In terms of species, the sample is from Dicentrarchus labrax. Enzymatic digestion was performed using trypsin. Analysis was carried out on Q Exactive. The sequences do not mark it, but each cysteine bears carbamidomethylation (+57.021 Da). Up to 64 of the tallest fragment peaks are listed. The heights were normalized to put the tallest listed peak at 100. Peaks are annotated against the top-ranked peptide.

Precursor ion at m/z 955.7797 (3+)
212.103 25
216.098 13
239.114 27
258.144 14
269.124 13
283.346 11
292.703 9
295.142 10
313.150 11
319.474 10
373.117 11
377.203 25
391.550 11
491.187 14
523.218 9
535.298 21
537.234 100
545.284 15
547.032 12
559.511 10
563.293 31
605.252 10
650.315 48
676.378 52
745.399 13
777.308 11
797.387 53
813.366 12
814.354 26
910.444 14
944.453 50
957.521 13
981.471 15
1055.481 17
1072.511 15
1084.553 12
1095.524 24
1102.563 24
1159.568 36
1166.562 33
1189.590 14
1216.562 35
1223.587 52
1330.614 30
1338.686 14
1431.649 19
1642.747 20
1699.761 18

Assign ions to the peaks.
212.103 is internal-PN, 216.098 is internal-NT, 239.114 is b(2), 258.144 is y(2)-H2O, 269.124 is y(4)^2, 295.142 is internal-FF, 313.150 is internal-PNT, 377.203 is y(3), 535.298 is a(6), 537.234 is y(4), 545.284 is b(6)-H2O, 563.293 is b(6), 650.315 is y(5), 676.378 is b(7), 745.399 is b(8)-H2O, 797.387 is y(6), 813.366 is y(14)-NH3^2, 910.444 is b(9), 944.453 is y(7), 981.471 is b(10), 1055.481 is y(8)-NH3, 1072.511 is y(8), 1095.524 is b(11), 1102.563 is b(12)-CH4SO, 1166.562 is b(12), 1216.562 is y(10), 1223.587 is b(13), 1330.614 is y(11), 1431.649 is y(12), 1642.747 is y(14), 1699.761 is y(15)

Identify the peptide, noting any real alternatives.
HTGPGILSM[Oxidation]ANAGPNTNGSQFFICTEK
Match confidence: 99%

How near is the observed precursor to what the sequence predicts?
Against the calculated m/z of 955.7813, the error is -1.7 ppm.

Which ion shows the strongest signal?
Ion: y(4). m/z: 537.234. Corresponds to the last 4 residues (CTEK), charge 1+.

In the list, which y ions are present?
y3, y4, y5, y6, y7, y8, y10, y11, y12, y14 and y15.